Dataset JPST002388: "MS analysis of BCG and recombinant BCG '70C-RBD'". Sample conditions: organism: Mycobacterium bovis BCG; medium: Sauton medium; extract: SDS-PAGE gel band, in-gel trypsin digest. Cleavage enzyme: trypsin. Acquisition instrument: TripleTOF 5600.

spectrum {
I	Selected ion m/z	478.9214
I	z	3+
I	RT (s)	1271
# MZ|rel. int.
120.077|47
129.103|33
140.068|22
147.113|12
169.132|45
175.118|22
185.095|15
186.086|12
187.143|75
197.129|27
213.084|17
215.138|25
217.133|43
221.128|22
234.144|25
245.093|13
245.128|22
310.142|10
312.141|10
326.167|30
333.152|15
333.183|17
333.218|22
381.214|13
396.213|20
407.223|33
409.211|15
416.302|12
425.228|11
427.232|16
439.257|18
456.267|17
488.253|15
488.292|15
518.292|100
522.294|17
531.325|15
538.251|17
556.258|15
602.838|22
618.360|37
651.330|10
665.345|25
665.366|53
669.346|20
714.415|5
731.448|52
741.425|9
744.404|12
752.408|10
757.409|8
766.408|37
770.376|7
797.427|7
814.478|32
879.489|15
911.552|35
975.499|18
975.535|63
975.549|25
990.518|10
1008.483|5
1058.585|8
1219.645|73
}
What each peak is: 518.292 y5, 665.366 y6, 766.408 y7, 129.103 y1-H2O, 234.144 y2, 333.218 y3, 602.838 y11 2+, 669.346 b6, 439.257 internal PVEL, 213.084 b2-H2O, 538.251 b5-H2O, 333.183 y6 2+, 409.211 b4-H2O, 879.489 y8, 556.258 b5, 147.113 y1, 310.142 b3-H2O, 651.330 b6-H2O, 990.518 y9-H2O
Call: ETPVELTFGQVSK
How sure: confident
Calculated mass: 1433.7402 Da
Precursor error: +1.5 ppm
Bonds covered: 8 of 12
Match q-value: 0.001
Stretches of unproven order: E1-T2, P3-E5, G9-Q10